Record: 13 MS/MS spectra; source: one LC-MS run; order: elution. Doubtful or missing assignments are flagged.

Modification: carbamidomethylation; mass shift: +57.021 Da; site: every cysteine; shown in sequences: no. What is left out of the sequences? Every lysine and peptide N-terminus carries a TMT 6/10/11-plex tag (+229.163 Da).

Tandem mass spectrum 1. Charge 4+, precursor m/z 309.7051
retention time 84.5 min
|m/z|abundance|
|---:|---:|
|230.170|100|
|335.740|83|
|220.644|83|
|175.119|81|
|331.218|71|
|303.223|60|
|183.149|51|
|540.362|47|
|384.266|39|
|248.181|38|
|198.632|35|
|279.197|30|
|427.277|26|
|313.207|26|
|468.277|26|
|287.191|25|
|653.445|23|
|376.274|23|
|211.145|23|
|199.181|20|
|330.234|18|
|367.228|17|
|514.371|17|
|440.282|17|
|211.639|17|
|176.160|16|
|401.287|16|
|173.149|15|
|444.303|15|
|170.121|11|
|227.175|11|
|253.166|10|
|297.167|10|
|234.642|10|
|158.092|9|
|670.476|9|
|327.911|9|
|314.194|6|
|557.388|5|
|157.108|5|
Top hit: THPLLLRR with an M+1 precursor
Chance of being right: 90%
Also possible: THPLLIRR with an M+1 precursor (10%)
Matched peaks for the first candidate: 157.11: y1-H2O, 158.09: y1-NH3, 175.12: y1, 183.15: internal PL-CO, 199.18: internal LL-CO, 211.15: internal PL, 227.18: internal LL, 230.17: whole tag, 234.64: b2(2+), 279.20: y4(2+), 303.22: a1, 313.21: y2-H2O, 314.19: y2-NH3, 331.22: b1, 335.74: y5(2+), 384.27: y6(2+), 427.28: y3-NH3, 440.28: a2, 444.30: y3, 468.28: b2, 540.36: y4-NH3, 557.39: y4, 653.45: y5-NH3, 670.48: y5

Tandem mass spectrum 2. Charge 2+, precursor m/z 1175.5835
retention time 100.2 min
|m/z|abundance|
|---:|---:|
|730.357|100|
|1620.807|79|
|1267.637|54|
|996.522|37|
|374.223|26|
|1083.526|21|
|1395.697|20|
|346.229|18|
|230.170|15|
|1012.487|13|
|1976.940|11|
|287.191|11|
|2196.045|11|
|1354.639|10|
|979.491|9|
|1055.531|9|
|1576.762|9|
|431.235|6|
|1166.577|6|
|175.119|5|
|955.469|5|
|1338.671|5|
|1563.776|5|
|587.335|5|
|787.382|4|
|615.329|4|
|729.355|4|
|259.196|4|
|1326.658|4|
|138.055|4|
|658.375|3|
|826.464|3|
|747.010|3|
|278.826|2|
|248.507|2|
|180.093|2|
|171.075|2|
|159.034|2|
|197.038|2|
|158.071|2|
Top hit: GSP(+15.99)GADGPAGAP(+15.99)GTP(+15.99)GPQGIAGQR
Chance of being right: 70%
Matched peaks: 171.08: internal P(+15.99)G, 175.12: y1, 230.17: whole tag, 259.20: a1, 287.19: b1, 346.23: a2, 374.22: b2, 431.24: y4, 587.34: a5, 615.33: b5, 730.36: b6, 787.38: b7, 955.47: b9, 979.49: y10-NH3, 996.52: y10, 1012.49: b10, 1055.53: a11, 1083.53: b11, 1166.58: precursor-H2O(2+), 1267.64: y13, 1338.67: y14, 1354.64: b14, 1395.70: y15, 1563.78: y17, 1620.81: y18, 1976.94: y22

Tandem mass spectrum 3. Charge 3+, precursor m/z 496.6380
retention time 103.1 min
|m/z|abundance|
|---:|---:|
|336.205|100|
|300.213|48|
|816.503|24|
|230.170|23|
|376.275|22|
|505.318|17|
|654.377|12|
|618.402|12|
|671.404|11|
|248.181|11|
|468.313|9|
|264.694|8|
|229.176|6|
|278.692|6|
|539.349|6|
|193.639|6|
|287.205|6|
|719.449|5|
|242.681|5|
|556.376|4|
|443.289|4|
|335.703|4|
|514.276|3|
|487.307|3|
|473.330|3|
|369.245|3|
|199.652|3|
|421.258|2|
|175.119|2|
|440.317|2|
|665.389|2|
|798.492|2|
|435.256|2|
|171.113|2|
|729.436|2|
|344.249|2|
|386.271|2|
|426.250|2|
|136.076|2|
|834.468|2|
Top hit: RVADPTLEK with an M+1 precursor
Chance of being right: 99%
Matched peaks: 171.11: internal VA, 193.64: b1(2+), 230.17: whole tag, 278.69: b3(2+), 336.21: b4(2+), 376.28: y1, 386.27: b1, 426.25: b6-H2O(2+), 435.26: b6(2+), 468.31: b2-NH3, 487.31: y2-H2O, 505.32: y2, 539.35: b3-NH3, 556.38: b3, 618.40: y3, 654.38: b4-NH3, 671.40: b4, 719.45: y4, 798.49: y5-H2O, 816.50: y5

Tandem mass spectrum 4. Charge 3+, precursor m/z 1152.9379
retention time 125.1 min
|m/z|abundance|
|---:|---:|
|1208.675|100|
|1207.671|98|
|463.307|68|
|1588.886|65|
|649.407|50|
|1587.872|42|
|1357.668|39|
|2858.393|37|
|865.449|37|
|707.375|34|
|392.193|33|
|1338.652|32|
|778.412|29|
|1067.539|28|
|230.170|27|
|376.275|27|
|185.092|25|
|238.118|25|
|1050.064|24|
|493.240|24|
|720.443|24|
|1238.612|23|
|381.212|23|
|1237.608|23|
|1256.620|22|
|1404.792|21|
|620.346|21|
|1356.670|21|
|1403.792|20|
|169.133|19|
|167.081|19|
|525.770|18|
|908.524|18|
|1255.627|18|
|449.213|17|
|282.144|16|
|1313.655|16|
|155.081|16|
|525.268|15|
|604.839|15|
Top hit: TSTTSASTTSTTPGPGTTPSPVPTTSTASVSK with an M+3 precursor
Chance of being right: 90%
Matched peaks: 155.08: internal PG, 167.08: internal PS-H2O, 185.09: internal PS, 230.17: whole tag, 282.14: internal PSP, 376.28: y1, 381.21: internal PSPV, 463.31: y2, 620.35: b4, 649.41: y4, 707.38: b5, 720.44: y5, 778.41: b6, 865.45: b7, 908.52: y7, 1067.54: b9, 1207.67: y10, 1208.68: y10 iso1, 1237.61: b11-H2O, 1238.61: b11-H2O iso1, 1255.63: b11, 1256.62: b11 iso1, 1338.65: b12-H2O, 1356.67: b12, 1357.67: b12 iso1, 1403.79: y12, 1404.79: y12 iso1, 1587.87: y14, 1588.89: y14 iso1

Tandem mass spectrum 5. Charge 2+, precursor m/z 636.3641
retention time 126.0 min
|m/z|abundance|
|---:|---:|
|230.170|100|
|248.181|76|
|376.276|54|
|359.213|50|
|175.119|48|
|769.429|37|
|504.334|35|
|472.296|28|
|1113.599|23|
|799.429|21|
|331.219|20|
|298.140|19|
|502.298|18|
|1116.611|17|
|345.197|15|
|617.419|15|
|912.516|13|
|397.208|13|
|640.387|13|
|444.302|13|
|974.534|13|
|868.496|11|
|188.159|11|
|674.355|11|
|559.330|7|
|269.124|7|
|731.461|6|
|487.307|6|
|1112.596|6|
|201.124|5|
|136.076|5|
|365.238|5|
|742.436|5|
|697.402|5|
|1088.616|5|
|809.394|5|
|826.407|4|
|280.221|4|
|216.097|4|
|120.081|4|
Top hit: ELPAEVVER with an M+1 precursor
Chance of being right: 99%
Matched peaks: 175.12: y1, 230.17: whole tag, 298.14: internal PAE, 331.22: a1, 359.21: b1, 397.21: internal PAEV, 444.30: a2, 472.30: b2, 502.30: y4, 640.39: b4, 769.43: b5, 799.43: y7, 868.50: b6, 912.52: y8

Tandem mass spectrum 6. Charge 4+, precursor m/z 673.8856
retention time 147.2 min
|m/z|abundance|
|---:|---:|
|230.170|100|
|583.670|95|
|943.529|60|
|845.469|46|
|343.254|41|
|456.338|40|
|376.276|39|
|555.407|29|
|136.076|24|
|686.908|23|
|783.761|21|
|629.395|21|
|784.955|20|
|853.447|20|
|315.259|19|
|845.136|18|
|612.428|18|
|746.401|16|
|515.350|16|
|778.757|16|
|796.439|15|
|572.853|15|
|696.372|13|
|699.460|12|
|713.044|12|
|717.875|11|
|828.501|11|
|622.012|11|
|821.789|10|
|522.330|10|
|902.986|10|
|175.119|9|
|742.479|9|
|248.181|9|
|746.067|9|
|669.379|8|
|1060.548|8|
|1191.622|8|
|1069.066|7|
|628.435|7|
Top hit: LLVGSEDYGRDLTGVQNLRK with an M+1 precursor
Chance of being right: 99%
Matched peaks: 136.08: Imm-Y, 230.17: whole tag, 315.26: a1, 343.25: b1, 376.28: y1, 456.34: b2, 515.35: y2-NH3, 522.33: y7(2+), 555.41: b3, 572.85: y8(2+), 583.67: y13(3+), 612.43: b4, 622.01: y14(3+), 628.44: y3-NH3, 629.40: y9(2+), 669.38: precursor-NH3(4+), 686.91: y10(2+), 699.46: b5, 713.04: y17(3+), 717.88: b11(2+), 742.48: y4-NH3, 746.07: y18(3+), 746.40: y18(3+) iso1, 783.76: y19(3+), 784.96: y12-NH3(2+), 828.50: b6, 853.45: b14(2+), 902.99: b15(2+), 943.53: b7, 1060.55: y17-NH3(2+), 1069.07: y17(2+)

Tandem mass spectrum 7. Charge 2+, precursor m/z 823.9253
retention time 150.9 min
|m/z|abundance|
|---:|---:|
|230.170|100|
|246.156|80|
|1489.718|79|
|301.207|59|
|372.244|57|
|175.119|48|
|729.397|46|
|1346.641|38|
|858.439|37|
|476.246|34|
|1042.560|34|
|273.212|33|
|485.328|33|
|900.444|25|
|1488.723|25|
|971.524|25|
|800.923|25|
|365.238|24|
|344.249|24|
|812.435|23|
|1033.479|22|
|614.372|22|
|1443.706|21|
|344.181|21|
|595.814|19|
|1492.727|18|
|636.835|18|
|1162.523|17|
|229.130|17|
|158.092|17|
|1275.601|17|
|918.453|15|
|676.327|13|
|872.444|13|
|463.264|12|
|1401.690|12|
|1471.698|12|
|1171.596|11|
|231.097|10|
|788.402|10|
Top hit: AALEDT(+27.99)LAETEAR
Chance of being right: 90%
Matched peaks: 158.09: y1-NH3, 175.12: y1, 229.13: y2-NH3, 230.17: whole tag, 231.10: internal ET, 246.16: y2, 273.21: a1, 301.21: b1, 344.25: a2, 372.24: b2, 476.25: y4, 485.33: b3, 614.37: b4, 676.33: y6, 729.40: b5, 858.44: b6, 900.44: y8-H2O, 918.45: y8, 971.52: b7, 1033.48: y9, 1042.56: b8, 1162.52: y10, 1171.60: b9, 1275.60: y11, 1346.64: y12, 1401.69: b11

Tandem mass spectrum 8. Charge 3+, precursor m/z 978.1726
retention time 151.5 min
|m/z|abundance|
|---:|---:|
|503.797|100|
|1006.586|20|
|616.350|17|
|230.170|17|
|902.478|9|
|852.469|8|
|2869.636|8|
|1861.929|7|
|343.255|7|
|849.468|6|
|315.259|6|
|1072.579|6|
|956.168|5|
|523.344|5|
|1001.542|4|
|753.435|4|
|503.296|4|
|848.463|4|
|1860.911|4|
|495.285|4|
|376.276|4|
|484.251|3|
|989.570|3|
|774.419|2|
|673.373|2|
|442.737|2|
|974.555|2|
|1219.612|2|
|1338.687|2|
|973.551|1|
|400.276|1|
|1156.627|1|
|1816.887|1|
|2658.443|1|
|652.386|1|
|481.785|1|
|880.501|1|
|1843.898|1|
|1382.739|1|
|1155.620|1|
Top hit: IGTDGTQVAM(+15.99)VQFTDDPRTEFK with an M+2 precursor
Chance of being right: 99%
Matched peaks: 230.17: whole tag, 315.26: a1, 343.26: b1, 376.28: y1, 400.28: b2, 484.25: internal PRTE, 495.29: y6-NH3(2+), 503.80: y6(2+), 523.34: y2, 616.35: b4, 652.39: y3, 673.37: b5, 753.44: y4, 774.42: b6, 902.48: b7, 956.17: precursor-CH4SO(3+), 973.55: a8, 974.56: a8 iso1, 989.57: y6-NH3, 1001.54: b8, 1006.59: y6, 1072.58: b9, 1155.62: b10-CH4SO, 1156.63: b10-CH4SO iso1, 1219.61: b10, 1382.74: b12-CH4SO, 1860.91: b16-CH4SO, 1861.93: b16-CH4SO iso1

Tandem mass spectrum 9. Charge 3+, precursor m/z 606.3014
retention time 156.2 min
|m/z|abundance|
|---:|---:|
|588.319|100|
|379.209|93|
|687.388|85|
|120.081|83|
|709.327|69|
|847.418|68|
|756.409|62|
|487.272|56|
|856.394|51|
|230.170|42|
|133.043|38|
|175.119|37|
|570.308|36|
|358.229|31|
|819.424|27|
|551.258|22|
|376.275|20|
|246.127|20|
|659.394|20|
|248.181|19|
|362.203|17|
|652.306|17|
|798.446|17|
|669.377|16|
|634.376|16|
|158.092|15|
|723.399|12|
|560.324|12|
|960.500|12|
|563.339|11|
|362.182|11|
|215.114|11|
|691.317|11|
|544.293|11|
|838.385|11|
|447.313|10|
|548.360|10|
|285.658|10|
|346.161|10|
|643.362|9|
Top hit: QETVCIFGTGDFGR with an M+1 precursor
Chance of being right: 99%
Matched peaks: 120.08: Imm-F, 133.04: Imm-C(cam), 158.09: y1-NH3, 175.12: y1, 215.11: y2-NH3, 230.17: whole tag, 346.16: y7-H2O(2+), 358.23: b1, 362.18: y3-NH3, 379.21: y3, 487.27: b2, 551.26: y5, 560.32: a3, 570.31: b3-H2O, 588.32: b3, 652.31: y6, 659.39: a4, 669.38: b4-H2O, 687.39: b4, 691.32: y7-H2O, 709.33: y7, 819.42: a5, 838.39: y8-H2O, 847.42: b5, 856.39: y8, 960.50: b6

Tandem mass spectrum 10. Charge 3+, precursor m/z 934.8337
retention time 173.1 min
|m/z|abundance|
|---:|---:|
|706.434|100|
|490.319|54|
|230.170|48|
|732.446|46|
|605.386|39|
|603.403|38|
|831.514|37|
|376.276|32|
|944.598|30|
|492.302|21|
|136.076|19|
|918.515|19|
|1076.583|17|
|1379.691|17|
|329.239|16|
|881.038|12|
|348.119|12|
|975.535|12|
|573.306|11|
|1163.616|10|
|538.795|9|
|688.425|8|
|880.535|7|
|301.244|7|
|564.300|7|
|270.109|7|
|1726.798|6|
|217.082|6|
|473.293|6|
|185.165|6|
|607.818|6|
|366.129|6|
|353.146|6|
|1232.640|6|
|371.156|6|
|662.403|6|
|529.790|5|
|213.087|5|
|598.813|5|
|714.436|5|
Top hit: VYLTPDGTSSEYDSILVEINK with an M+1 precursor
Chance of being right: 99%
Matched peaks: 136.08: Imm-Y, 213.09: internal PD, 217.08: internal SE, 230.17: whole tag, 270.11: internal PDG, 301.24: a1, 329.24: b1, 348.12: internal YDS-H2O, 366.13: internal YDS, 371.16: internal TPDG, 376.28: y1, 473.29: y2-NH3, 490.32: y2, 492.30: b2, 603.40: y3, 605.39: b3, 688.43: b4-H2O, 706.43: b4, 714.44: y4-H2O, 732.45: y4, 831.51: y5, 918.52: b6, 944.60: y6, 975.54: b7, 1076.58: b8, 1163.62: b9, 1232.64: b10-H2O, 1379.69: b11, 1726.80: b14-H2O

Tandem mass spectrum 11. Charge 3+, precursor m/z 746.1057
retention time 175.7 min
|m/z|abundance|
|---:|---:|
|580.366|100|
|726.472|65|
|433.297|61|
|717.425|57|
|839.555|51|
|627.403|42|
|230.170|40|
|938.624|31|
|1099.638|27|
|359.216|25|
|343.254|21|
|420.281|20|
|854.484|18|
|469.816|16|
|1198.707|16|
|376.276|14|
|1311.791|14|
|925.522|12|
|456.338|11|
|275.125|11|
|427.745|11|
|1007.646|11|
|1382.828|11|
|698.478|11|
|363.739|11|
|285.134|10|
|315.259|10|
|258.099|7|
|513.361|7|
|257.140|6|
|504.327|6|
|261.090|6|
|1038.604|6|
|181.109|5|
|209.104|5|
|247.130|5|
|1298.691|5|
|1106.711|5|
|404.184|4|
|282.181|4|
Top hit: unidentified

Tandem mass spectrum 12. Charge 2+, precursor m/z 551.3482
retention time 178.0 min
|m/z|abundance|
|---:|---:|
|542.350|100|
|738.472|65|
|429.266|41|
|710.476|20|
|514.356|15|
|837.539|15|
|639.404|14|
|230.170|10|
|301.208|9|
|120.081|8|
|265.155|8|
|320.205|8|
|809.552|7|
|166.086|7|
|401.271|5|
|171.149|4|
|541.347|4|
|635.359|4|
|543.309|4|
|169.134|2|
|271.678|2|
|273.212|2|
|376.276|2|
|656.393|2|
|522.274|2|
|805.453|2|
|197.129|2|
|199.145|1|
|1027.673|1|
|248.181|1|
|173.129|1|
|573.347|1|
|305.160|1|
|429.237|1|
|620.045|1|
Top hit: AQLPVVVF
Chance of being right: 99%
Matched peaks: 120.08: Imm-F, 166.09: y1, 169.13: internal PV-CO, 171.15: internal VV-CO, 197.13: internal PV, 199.15: internal VV, 230.17: whole tag, 265.16: y2, 273.21: a1, 301.21: b1, 401.27: a2, 429.27: b2, 514.36: a3, 542.35: b3, 639.40: b4, 710.48: a5, 738.47: b5, 837.54: b6

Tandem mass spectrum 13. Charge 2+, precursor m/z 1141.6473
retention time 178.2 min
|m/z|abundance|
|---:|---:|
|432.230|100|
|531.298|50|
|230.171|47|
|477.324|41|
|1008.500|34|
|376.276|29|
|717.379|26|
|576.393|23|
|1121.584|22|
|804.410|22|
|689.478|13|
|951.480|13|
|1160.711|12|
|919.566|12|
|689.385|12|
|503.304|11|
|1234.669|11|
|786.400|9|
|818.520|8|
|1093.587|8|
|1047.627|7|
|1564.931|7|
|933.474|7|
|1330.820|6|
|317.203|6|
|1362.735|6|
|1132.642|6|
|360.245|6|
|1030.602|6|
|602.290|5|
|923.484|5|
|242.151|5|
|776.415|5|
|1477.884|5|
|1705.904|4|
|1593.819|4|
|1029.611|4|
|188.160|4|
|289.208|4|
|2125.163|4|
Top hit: SDVWSFGILQTELVTK with an M+1 precursor
Chance of being right: 99%
Matched peaks: 230.17: whole tag, 242.15: internal LQ, 289.21: a1, 317.20: b1, 376.28: y1, 432.23: b2, 477.32: y2, 503.30: a3, 531.30: b3, 576.39: y3, 689.39: a4, 689.48: y4, 717.38: b4, 776.42: a5, 786.40: b5-H2O, 804.41: b5, 818.52: y5, 919.57: y6, 923.48: a6, 933.47: b6-H2O, 951.48: b6, 1008.50: b7, 1029.61: y7-H2O, 1030.60: y7-NH3, 1047.63: y7, 1093.59: a8, 1121.58: b8, 1132.64: precursor-NH3(2+), 1160.71: y8, 1234.67: b9, 1330.82: y10, 1362.74: b10, 1477.88: y11, 1564.93: y12, 1705.90: b13

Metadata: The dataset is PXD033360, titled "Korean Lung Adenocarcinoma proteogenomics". The origin of the sample is Homo sapiens. Sample details: material: lung tissue; clinical group: never-smoker lung adenocarcinoma without EGFR or ALK alteration; extract: tryptic peptides, high-pH reversed-phase fraction, global proteome; fraction: 15. The peptides come from proteins digested with trypsin. These are HCD spectra acquired on Q Exactive.